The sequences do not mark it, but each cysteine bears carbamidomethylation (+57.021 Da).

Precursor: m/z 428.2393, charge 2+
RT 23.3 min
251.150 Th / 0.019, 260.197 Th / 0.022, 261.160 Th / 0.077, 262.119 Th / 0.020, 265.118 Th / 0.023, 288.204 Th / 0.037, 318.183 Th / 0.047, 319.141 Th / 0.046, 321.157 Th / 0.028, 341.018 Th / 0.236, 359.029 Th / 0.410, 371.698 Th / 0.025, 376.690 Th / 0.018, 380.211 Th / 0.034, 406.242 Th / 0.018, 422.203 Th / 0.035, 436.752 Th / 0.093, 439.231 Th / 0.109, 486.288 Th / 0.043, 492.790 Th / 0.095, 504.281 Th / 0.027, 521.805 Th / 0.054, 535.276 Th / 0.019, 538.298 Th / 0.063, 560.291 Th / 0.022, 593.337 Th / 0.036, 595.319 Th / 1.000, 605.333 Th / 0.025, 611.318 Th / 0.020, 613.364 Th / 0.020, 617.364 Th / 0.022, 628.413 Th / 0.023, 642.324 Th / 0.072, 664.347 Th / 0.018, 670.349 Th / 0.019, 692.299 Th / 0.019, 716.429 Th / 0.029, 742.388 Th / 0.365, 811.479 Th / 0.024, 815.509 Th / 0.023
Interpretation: LFGVTYR (98%)
Bond coverage: 4 of 6 | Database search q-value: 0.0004 | Protein's organism: Myxococcus xanthus | Precursor neutral mass: 854.464 Da
Ion assignments: [(261.160, "b2"), (265.118, "int. TY"), (318.183, "b3"), (321.157, "y2-NH3"), (371.698, "y6++"), (422.203, "y3-NH3"), (439.231, "y3"), (538.298, "y4"), (595.319, "y5"), (742.388, "y6")]

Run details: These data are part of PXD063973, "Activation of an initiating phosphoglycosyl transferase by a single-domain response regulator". Sample organism: Myxococcus xanthus DK 1622. Conditions of this sample: strain: DK1622 background; material: cells. Digestion protease: trypsin. How were the spectra acquired? On Orbitrap Exploris 480, using HCD.